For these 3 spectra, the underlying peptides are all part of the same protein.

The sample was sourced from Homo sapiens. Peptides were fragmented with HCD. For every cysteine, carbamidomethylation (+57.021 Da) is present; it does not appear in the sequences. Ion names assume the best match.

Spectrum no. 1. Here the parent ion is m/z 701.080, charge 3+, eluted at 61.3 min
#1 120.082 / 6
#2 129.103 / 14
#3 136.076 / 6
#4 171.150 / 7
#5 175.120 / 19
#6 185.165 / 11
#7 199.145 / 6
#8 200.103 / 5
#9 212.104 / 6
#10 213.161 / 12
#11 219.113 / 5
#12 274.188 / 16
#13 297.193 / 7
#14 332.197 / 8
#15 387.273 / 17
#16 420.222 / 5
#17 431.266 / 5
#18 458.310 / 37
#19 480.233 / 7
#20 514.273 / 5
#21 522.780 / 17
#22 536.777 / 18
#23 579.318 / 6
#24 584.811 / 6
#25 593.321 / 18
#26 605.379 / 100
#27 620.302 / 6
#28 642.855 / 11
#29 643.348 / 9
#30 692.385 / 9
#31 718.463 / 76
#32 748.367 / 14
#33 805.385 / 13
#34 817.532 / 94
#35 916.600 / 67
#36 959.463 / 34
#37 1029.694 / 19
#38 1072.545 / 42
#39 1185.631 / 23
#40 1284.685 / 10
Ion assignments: 175.12 y1 +R | 274.19 y2 +V | 387.27 y3 +L | 458.31 y4 +A | 605.38 y5 +F | 718.46 y6 +L | 817.53 y7 +V | 916.60 y8 +V | 1029.69 y9 +L | 420.22 b3 +KYQ | 620.30 b5 +EA | 748.37 b6 +Q | 805.39 b7 +G | 959.46 b9 +PG | 480.23 b9²⁺ | 1072.55 b10 +L | 536.78 b10²⁺ | 1185.63 b11 +L | 593.32 b11²⁺ | 1284.69 b12 +V | 642.86 b12²⁺ | 692.39 b13²⁺ +V | 584.81 b11-NH3²⁺ | 171.15 VV-CO internal | 185.17 LV-CO internal | 199.15 VV internal | 200.10 AQ internal | 212.10 GPG internal | 213.16 LV internal | 219.11 FA internal | 332.20 LFA internal | 431.27 VLFA internal | 120.08 F immonium | 136.08 Y immonium
Peptide call: KYQEAQGPGLLVVLFALVR [high, 99%]

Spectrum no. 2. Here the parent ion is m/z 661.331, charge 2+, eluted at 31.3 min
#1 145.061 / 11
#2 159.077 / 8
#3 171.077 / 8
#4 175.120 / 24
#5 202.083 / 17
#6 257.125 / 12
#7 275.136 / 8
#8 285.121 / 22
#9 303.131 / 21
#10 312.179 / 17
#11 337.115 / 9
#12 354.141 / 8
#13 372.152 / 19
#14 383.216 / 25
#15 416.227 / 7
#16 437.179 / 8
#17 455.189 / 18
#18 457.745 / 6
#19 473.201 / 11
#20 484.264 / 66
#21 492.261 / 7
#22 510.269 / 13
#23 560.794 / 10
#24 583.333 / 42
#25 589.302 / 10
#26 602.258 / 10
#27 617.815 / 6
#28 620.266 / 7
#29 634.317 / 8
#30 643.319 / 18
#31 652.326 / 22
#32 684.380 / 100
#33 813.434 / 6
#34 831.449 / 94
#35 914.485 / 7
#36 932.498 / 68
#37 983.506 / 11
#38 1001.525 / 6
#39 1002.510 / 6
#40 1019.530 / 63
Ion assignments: 175.12 y1 +R | 312.18 y2 +H | 383.22 y3 +A | 484.26 y4 +T | 583.33 y5 +V | 684.38 y6 +T | 831.45 y7 +F | 416.23 y7²⁺ | 932.50 y8 +T | 1019.53 y9 +S | 510.27 y9²⁺ | 560.79 y10²⁺ +T | 589.30 y11²⁺ +G | 617.82 y12²⁺ +G | 145.06 b2 +SG | 202.08 b3 +G | 303.13 b4 +T | 813.43 y7-H2O | 914.49 y8-H2O | 457.75 y8-H2O²⁺ | 1001.53 y9-H2O | 1002.51 y9-NH3 | 285.12 b4-H2O | 372.15 b5-H2O | 473.20 b6-H2O | 620.27 b7-H2O | 275.14 a4 | 652.33 precursor-H2O²⁺ | 159.08 GT internal
Peptide call: SGGTSTFTVTAHR [high, 99%]

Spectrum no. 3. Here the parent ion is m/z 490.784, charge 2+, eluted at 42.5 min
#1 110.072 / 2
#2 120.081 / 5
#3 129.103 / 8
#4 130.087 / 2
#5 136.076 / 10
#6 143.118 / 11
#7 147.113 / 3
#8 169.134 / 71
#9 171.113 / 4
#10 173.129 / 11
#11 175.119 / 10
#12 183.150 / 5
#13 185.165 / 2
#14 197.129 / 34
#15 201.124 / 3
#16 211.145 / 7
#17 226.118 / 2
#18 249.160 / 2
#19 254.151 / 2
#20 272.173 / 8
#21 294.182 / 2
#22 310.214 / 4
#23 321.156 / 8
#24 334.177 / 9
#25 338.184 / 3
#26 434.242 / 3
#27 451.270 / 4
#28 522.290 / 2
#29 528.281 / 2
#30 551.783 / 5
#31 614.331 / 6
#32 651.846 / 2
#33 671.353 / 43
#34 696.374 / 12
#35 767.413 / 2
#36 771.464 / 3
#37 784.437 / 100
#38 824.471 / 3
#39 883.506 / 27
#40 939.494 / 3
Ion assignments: 175.12 y1 +R | 338.18 y2 +Y | 451.27 y3 +I | 614.33 y4 +Y | 671.35 y5 +G | 784.44 y6 +L | 883.51 y7 +V | 197.13 b2 +PV | 310.21 b3 +L | 321.16 y2-NH3 | 434.24 y3-NH3 | 767.41 y6-NH3 | 169.13 a2 | 143.12 LG-CO internal | 171.11 LG internal | 334.18 LGY internal | 136.08 Y immonium
Peptide call: PVLGYIYR [high, 99%]

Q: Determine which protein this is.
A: Transmembrane protein 25 (TMEM25, Q86YD3).

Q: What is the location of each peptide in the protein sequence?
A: SGGTSTFTVTAHR (88-100), KYQEAQGPGLLVVLFALVR (138-156), PVLGYIYR (348-355).

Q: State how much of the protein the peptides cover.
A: 40 of 366 residues, which is 11%.